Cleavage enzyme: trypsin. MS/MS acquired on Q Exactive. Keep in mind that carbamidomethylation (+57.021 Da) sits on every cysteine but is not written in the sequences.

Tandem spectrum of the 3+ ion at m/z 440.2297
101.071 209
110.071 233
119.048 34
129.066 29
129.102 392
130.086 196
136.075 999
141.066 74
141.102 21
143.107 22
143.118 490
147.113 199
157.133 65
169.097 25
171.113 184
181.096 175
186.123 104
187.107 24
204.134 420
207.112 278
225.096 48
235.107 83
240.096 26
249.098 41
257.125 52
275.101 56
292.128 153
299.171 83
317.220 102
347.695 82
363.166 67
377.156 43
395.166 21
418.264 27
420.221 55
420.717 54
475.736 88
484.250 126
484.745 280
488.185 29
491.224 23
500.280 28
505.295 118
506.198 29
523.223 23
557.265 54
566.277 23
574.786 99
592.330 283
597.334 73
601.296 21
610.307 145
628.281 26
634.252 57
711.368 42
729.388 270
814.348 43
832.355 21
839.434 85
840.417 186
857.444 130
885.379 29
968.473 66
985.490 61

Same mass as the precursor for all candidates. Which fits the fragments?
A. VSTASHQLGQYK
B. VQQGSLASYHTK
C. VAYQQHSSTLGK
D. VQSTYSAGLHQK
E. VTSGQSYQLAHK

C

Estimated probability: 99%
Interpreted peaks:
147.113: y1
204.134: y2
317.220: y3
418.264: y4
505.295: y5
592.330: y6
729.388: y7
857.444: y8
574.786: y10++
610.307: y11++
171.113: b2
129.102: y1-H2O
130.086: y1-NH3
186.123: y2-H2O
187.107: y2-NH3
711.368: y7-H2O
839.434: y8-H2O
840.417: y8-NH3
420.221: y8-H2O++
420.717: y8-NH3++
968.473: y9-NH3
484.250: y9-H2O++
484.745: y9-NH3++
566.277: y10-NH3++
601.296: y11-H2O++
143.118: a2
207.112: AY-CO internal
225.096: HS internal
235.107: AY internal
257.125: QQ internal
292.128: YQ internal
363.166: AYQ internal
491.224: AYQQ internal
101.071: imm(Q)
110.071: imm(H)
136.075: imm(Y)